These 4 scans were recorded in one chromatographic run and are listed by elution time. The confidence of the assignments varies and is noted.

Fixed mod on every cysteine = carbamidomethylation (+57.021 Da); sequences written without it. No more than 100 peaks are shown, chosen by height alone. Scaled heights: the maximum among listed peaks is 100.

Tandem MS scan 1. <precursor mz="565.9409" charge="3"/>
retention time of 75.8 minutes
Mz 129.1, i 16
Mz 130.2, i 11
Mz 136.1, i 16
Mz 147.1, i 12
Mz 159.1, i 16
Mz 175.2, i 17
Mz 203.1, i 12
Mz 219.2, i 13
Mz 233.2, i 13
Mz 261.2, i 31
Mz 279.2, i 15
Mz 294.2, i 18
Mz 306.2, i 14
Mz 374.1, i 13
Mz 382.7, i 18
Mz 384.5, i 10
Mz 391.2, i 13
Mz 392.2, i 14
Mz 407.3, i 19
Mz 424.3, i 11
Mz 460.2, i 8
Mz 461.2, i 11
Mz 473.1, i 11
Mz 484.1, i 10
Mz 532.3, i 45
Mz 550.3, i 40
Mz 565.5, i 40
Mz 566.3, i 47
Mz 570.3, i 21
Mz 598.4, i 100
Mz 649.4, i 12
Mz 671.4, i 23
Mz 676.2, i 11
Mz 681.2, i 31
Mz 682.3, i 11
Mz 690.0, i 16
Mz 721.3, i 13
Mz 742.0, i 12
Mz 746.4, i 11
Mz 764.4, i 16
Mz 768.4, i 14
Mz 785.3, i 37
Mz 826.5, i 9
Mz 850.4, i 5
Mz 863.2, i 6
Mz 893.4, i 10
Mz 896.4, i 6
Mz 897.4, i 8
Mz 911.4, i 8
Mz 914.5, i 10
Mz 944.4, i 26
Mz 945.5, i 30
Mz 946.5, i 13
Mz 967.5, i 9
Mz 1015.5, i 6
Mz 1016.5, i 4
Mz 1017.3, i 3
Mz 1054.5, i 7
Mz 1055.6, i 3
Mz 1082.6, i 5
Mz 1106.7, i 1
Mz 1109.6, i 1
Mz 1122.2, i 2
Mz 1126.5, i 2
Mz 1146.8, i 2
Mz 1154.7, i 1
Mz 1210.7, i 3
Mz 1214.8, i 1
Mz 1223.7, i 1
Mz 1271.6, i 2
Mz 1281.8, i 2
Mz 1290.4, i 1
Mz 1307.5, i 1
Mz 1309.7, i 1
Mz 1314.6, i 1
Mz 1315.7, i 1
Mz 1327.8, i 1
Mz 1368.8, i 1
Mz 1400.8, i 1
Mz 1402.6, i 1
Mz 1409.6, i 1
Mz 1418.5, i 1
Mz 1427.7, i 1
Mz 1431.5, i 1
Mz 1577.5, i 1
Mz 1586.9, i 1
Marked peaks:
147.1 → y1
294.2 → y2
407.3 → y3
570.3 → y4
671.4 → y5
785.3 → y6
914.5 → y7
1015.5 → y8
279.2 → b2
392.2 → b3
550.3 → b5
681.2 → b6
911.4 → b8
1126.5 → b10
1402.6 → b12
129.1 → y1-H2O
768.4 → y6-NH3
896.4 → y7-H2O
897.4 → y7-NH3
261.2 → b2-H2O
461.2 → b4-H2O
532.3 → b5-H2O
764.4 → b7-H2O
382.7 → b7-H2O^2
893.4 → b8-H2O
136.1 → Imm-Y
682.3 → b6 iso1
1016.5 → y8 iso1
Possible peptides:
#1 (ac)-VHLSAMTENTYLM(ox)K (very likely)
Chemical formula: C73H118N18O24S2; Calculated monoisotopic mass: 1694.8008 Da; Backbone bonds with an ion: 11 of 13; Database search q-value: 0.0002; Residues whose order the peaks leave open: V1-H2, S4-A5

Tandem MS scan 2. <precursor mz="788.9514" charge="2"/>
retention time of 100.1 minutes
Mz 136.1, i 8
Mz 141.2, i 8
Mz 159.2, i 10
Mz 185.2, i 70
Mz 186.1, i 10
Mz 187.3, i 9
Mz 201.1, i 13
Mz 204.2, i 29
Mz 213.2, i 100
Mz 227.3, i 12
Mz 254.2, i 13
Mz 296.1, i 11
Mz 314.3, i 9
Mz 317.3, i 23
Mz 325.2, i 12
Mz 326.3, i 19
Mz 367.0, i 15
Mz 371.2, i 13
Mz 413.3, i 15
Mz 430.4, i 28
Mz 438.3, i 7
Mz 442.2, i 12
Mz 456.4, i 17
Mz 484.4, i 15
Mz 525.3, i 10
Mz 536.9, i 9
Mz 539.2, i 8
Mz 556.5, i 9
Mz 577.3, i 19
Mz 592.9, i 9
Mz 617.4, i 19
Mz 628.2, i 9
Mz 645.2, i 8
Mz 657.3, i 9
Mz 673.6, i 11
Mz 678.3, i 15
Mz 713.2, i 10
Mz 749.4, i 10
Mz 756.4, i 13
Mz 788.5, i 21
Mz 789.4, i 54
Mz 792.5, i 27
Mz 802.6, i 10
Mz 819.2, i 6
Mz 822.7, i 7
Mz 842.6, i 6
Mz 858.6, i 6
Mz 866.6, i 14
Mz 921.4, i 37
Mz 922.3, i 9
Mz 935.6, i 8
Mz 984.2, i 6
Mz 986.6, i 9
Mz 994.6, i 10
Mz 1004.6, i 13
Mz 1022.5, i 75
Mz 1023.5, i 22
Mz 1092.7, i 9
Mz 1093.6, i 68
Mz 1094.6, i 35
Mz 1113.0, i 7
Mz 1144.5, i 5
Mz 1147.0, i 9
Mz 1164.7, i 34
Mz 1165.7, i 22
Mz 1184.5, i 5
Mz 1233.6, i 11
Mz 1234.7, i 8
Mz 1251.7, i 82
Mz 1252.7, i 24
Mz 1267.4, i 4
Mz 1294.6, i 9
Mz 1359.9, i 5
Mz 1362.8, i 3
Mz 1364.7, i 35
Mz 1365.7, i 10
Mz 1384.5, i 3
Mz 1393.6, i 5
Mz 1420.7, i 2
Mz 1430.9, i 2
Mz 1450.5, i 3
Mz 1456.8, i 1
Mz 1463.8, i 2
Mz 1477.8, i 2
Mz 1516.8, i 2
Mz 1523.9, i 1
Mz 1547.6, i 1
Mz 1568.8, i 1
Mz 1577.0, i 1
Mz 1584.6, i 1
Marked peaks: none made
Possible peptides: not identified

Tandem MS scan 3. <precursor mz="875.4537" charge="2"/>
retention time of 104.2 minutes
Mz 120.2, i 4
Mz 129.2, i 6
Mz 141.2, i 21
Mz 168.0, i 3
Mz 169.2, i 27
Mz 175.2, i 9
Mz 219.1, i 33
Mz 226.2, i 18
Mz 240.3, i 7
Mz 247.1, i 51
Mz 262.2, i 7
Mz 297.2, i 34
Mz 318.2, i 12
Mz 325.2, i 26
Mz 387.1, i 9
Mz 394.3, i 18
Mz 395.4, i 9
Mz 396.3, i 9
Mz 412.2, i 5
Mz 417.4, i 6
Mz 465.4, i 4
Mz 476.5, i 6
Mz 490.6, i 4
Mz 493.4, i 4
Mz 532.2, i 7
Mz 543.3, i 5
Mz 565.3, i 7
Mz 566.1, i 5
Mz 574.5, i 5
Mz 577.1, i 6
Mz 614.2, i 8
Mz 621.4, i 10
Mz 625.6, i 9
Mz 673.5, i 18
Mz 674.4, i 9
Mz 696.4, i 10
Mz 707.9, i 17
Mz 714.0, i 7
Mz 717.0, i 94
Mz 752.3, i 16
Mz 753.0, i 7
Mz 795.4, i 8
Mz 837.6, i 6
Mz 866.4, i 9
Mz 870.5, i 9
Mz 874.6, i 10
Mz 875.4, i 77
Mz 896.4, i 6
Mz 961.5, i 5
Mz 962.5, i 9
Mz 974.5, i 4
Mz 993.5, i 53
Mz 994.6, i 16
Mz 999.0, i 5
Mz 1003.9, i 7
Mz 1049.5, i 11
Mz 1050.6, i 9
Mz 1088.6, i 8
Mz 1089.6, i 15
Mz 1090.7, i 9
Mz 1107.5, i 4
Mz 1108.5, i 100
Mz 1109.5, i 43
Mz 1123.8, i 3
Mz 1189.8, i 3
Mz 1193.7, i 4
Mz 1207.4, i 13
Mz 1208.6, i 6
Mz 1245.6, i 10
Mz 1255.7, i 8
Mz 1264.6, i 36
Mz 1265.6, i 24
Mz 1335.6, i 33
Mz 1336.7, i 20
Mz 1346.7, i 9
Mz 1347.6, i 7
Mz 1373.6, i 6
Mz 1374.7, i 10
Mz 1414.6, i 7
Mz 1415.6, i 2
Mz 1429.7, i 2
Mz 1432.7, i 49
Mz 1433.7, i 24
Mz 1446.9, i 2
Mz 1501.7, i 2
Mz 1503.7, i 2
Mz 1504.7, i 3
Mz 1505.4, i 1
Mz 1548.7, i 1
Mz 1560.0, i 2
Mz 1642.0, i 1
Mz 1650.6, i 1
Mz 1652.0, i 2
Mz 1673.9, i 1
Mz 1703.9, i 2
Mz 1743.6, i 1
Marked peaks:
175.2 → y1
565.3 → y4
696.4 → y5
795.4 → y6
896.4 → y7
993.5 → y8
1108.5 → y9
1207.4 → y10
1264.6 → y11
1335.6 → y12
1432.7 → y13
717.0 → y13^2
1503.7 → y14
752.3 → y14^2
247.1 → b2
318.2 → b3
543.3 → b6
1414.6 → y13-H2O
707.9 → y13-H2O^2
219.1 → a2
866.4 → precursor-H2O^2
994.6 → y8 iso1
1109.5 → y9 iso1
1208.6 → y10 iso1
1265.6 → y11 iso1
1336.7 → y12 iso1
1415.6 → y13-H2O iso1
1433.7 → y13 iso1
Possible peptides:
#1 VFAPAGVS(fo)PTVMNLYR (very likely)
Chemical formula: C80H124N20O22S; Calculated monoisotopic mass: 1748.8920 Da; Backbone bonds with an ion: 12 of 15; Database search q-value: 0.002; Residues whose order the peaks leave open: V1-F2, N13-Y15

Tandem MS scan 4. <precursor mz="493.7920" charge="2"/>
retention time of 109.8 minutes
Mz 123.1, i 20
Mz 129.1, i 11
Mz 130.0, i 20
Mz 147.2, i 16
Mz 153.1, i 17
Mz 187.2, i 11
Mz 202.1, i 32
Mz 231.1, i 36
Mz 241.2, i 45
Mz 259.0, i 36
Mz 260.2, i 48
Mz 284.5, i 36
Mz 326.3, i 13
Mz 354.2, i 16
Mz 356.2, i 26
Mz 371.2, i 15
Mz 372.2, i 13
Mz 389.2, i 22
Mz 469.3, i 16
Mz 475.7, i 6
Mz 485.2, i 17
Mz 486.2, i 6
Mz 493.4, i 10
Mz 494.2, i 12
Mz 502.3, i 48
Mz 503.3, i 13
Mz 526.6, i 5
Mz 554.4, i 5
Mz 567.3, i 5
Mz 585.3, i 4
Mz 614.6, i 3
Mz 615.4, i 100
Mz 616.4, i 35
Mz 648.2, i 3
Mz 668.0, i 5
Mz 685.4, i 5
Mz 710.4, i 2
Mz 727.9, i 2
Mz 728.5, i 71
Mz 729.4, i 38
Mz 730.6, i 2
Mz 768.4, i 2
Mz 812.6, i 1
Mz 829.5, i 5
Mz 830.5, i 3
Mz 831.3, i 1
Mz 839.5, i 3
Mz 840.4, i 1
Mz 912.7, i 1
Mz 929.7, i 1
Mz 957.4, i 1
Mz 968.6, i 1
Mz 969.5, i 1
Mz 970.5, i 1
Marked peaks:
147.2 → y1
260.2 → y2
615.4 → y5
728.5 → y6
259.0 → b2
372.2 → b3
129.1 → y1-H2O
130.0 → y1-NH3
356.2 → y3-NH3
469.3 → y4-NH3
241.2 → b2-H2O
354.2 → b3-H2O
231.1 → a2
616.4 → y5 iso1
729.4 → y6 iso1
Possible peptides:
#1 (ac)-TDIELLLK (likely)

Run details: Sample from Danio rerio. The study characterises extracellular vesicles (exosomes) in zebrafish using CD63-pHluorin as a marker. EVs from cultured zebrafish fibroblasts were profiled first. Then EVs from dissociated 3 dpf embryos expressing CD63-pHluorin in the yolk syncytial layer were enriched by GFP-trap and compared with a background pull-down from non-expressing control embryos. Sample conditions: material: extracellular vesicles. Protease: trypsin. For these measurements the instrument was LTQ Orbitrap and fragmentation was done by HCD. MS2 resolution: low (0.5 m/z tolerance).